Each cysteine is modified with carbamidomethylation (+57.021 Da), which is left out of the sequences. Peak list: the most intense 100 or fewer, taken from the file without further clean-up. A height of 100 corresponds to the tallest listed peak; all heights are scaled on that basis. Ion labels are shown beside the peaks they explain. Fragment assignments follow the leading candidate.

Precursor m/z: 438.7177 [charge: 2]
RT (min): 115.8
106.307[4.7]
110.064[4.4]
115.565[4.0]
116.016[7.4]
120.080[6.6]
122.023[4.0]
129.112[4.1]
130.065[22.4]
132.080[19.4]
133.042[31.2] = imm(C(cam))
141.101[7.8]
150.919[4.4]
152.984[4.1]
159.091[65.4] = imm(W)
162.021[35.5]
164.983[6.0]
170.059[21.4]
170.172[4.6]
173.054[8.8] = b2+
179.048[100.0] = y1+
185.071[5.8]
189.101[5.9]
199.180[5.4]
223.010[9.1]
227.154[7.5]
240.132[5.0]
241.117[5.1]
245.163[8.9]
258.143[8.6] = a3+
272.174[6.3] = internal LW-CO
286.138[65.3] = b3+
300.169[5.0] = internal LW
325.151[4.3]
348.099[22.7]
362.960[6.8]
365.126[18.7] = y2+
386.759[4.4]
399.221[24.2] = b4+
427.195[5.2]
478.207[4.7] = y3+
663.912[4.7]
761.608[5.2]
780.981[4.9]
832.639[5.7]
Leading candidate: DGLLLWC, near certain, 98%
Molecular formula: C40H61N9O11S | Calculated mass: 875.4211 Da | Intensity explained: 55% | Bond coverage: 5 of 6 | From protein: Alpha-actinin, sarcomeric (Bma-atn-1, A0A4E9FQY1) | Location: 176-182 | Species: Brugia malayi | Observed mass: 875.421 Da | Order not shown by the fragments: D1-G2

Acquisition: Source organism: Brugia malayi. Sample details: material: whole worms; time: adult female; treatment: PNGase F deglycosylation in 18O water; extract: total tryptic peptides (no enrichment). Proteolysis was carried out with trypsin. Run on Q Exactive, fragmented with HCD.